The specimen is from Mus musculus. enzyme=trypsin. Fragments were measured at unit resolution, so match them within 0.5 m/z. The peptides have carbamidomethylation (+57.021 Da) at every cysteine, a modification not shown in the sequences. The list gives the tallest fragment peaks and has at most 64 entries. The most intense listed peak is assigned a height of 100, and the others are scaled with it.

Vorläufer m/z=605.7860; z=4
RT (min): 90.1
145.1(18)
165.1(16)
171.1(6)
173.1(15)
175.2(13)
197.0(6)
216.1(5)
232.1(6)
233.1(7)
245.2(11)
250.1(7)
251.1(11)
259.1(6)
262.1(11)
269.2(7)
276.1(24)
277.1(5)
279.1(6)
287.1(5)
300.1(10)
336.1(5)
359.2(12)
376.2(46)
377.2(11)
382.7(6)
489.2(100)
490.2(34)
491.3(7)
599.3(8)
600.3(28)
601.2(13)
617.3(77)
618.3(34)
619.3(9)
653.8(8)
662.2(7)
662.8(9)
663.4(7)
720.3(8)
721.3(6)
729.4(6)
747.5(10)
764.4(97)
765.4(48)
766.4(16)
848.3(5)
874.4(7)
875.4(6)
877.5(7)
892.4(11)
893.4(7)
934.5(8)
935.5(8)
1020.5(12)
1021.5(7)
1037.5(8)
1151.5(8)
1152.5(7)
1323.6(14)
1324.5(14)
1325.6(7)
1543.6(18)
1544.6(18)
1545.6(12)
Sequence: ATNYNRGDQSTDYGIFQINSR, almost certain
Elemental formula: C102H154N32O37 | Monoisotopic mass: 2419.1153 Da | Error: -0.2 ppm | Share of listed intensity explained: 75% | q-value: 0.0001 | Protein match: Lysozyme C-2 (Lyz2, P08905) | Residues: 60-80 | Species: Mus musculus
What each peak is:
145.1(18) (a2)
165.1(16) (unassigned)
171.1(6) (unassigned)
173.1(15) (b2)
175.2(13) (y1)
197.0(6) (unassigned)
216.1(5) (unassigned)
232.1(6) (unassigned)
233.1(7) (unassigned)
245.2(11) (y4²⁺)
250.1(7) (unassigned)
251.1(11) (unassigned)
259.1(6) (a3)
262.1(11) (y2)
269.2(7) (b3-H2O)
276.1(24) (unassigned)
277.1(5) (unassigned)
279.1(6) (unassigned)
287.1(5) (b3)
300.1(10) (unassigned)
336.1(5) (unassigned)
359.2(12) (y3-NH3)
376.2(46) (y3)
377.2(11) (y3 13C)
382.7(6) (y6²⁺)
489.2(100) (y4)
490.2(34) (y4 13C)
491.3(7) (unassigned)
599.3(8) (y5-H2O)
600.3(28) (y5-NH3)
601.2(13) (y5-NH3 13C)
617.3(77) (y5)
618.3(34) (y5 13C)
619.3(9) (unassigned)
653.8(8) (unassigned)
662.2(7) (unassigned)
662.8(9) (b12²⁺)
663.4(7) (unassigned)
720.3(8) (b6)
721.3(6) (unassigned)
729.4(6) (unassigned)
747.5(10) (y6-NH3)
764.4(97) (y6)
765.4(48) (y6 13C)
766.4(16) (unassigned)
848.3(5) (unassigned)
874.4(7) (b8-H2O)
875.4(6) (unassigned)
877.5(7) (y7)
892.4(11) (b8)
893.4(7) (unassigned)
934.5(8) (y8)
935.5(8) (unassigned)
1020.5(12) (b9)
1021.5(7) (b9 13C)
1037.5(8) (unassigned)
1151.5(8) (unassigned)
1152.5(7) (unassigned)
1323.6(14) (b12)
1324.5(14) (b12 13C)
1325.6(7) (unassigned)
1543.6(18) (b14)
1544.6(18) (b14 13C)
1545.6(12) (unassigned)